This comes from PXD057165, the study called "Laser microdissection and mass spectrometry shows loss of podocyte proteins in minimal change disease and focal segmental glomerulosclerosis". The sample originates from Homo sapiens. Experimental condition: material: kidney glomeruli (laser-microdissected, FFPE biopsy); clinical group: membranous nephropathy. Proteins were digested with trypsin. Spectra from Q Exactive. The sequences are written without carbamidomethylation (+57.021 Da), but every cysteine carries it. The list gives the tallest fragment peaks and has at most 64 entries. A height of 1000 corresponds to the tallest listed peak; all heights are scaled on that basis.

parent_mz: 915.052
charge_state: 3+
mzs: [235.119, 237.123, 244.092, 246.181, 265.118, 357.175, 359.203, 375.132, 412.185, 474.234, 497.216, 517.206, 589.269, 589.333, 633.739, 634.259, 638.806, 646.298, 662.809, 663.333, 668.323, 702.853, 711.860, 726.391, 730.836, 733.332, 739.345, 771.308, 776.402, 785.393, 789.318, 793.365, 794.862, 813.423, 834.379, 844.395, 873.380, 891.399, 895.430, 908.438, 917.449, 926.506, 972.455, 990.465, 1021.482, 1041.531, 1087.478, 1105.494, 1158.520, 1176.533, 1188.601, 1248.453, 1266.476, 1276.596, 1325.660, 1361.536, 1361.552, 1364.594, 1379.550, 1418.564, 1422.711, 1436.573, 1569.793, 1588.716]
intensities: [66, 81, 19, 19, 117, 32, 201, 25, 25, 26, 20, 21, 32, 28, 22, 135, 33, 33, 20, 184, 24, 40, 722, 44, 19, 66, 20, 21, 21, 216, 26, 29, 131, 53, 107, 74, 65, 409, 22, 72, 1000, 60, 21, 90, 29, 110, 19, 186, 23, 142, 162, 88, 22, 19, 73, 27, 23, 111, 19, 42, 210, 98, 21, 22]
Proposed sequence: QDLCGSQTCDTLGMADVGTVCDPSR [very high]
Modified residues: only the fixed ones
Theoretical neutral mass: 2742.1354 Da
Matched intensity: 35%
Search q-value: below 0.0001
Protein: A disintegrin and metalloproteinase with thrombospondin motifs 1 (ADAMTS1, Q9UHI8)
Protein positions: 359-383
Order not fixed by the main ion series: Q1-D2, G5-Q7, T8-T11, P23-R25
Peak identities:
- y8, 891.399
- y3, 359.203
- y10, 1105.494
- y11, 1176.533
- y5, 634.259
- y13, 1364.594
- y7, 834.379
- b13, 1436.573
- y9, 990.465
- b11-H2O, 1248.453
- y6, 733.332
- y8-H2O, 873.380
- b13-H2O, 1418.564
- b3, 357.175
- b7, 789.318
- y4, 474.234
- internal-VCD, 375.132
- b12-H2O, 1361.552
- y11-H2O, 1158.520
- b11, 1266.476
- b7-H2O, 771.308
- b4, 517.206
- y9-H2O, 972.455
- y14(2+), 739.345
- y10-H2O, 1087.478
- y14-NH3(2+), 730.836
- b2, 244.092
- b12, 1379.550